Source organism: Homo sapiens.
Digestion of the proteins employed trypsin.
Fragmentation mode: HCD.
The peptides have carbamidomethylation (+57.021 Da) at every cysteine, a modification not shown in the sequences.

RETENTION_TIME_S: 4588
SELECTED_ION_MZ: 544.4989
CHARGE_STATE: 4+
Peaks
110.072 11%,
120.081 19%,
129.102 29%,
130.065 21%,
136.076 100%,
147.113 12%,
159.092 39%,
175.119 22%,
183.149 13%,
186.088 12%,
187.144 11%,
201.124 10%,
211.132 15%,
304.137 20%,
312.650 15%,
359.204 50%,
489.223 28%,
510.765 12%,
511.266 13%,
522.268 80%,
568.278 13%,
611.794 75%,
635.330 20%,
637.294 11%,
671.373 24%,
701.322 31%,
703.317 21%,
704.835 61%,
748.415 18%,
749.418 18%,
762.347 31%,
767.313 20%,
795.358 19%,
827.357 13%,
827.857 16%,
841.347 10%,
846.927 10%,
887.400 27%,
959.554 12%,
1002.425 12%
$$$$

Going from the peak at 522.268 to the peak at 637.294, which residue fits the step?
The residue matching the gap of 115.026 is aspartate (D), residue mass 115.027.

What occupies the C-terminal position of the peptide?
Arginine [R].

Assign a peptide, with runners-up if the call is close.
#1 GRM[Oxidation]QYDWSDRNLDYPSR	0.99

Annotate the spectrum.
136.076 = imm Y; 159.092 = imm W; 175.119 = y1; 359.204 = y3; 489.223 = b4; 510.765 = y8^2+; 511.266 = y8^2+ iso1; 522.268 = y4; 568.278 = y9^2+; 611.794 = y10^2+; 637.294 = y5; 703.317 = b6-64; 704.835 = y11^2+; 762.347 = y12^2+; 767.313 = b6; 827.357 = b13^2+; 827.857 = b13^2+ iso1

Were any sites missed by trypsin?
Count: 2. Location: after R2 and R10.